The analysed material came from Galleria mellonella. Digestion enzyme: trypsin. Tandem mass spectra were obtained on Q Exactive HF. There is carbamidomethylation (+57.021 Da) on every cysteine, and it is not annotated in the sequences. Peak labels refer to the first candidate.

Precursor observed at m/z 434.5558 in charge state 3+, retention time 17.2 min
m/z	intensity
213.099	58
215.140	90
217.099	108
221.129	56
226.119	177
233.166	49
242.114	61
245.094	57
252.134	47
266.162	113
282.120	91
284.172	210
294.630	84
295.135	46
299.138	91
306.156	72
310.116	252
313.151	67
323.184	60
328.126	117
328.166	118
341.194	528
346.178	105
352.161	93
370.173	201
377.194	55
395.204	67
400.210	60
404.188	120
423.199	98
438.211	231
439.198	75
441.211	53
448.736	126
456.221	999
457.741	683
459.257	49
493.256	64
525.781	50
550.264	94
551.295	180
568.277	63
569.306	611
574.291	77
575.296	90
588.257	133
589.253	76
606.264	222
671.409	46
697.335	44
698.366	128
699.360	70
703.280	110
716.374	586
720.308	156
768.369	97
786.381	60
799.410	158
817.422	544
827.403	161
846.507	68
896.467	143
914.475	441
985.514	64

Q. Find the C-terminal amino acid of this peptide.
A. Lysine (K).

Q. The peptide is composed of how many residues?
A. Peptide length = 13 residues.

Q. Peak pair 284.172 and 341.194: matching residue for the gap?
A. The match is glycine (G): gap 57.022, residue mass 57.021.

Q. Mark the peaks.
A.
- 284.172: y2 +HK
- 341.194: y3 +G
- 456.221: y4 +N[+0.9840]
- 569.306: y5 +L
- 716.374: y6 +F
- 817.422: y7 +T
- 914.475: y8 +P
- 457.741: y8^2+
- 985.514: y9 +A
- 493.256: y9^2+
- 266.162: y2-H2O
- 323.184: y3-H2O
- 438.211: y4-H2O
- 439.198: y4-NH3
- 799.410: y7-H2O
- 400.210: y7-H2O^2+
- 896.467: y8-H2O
- 448.736: y8-H2O^2+
- 299.138: b4-H2O
- 370.173: b5-H2O
- 568.277: b7-H2O
- 310.116: internal N[+0.9840]GH
- 328.166: internal PTF-H2O
- 346.178: internal PTF
- 423.199: internal LN[+0.9840]GH
- 459.257: internal PTFL
- 574.291: internal PTFLN[+0.9840]

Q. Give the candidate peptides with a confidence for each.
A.
  GSATAPTFLN[+0.9840]GHK	0.99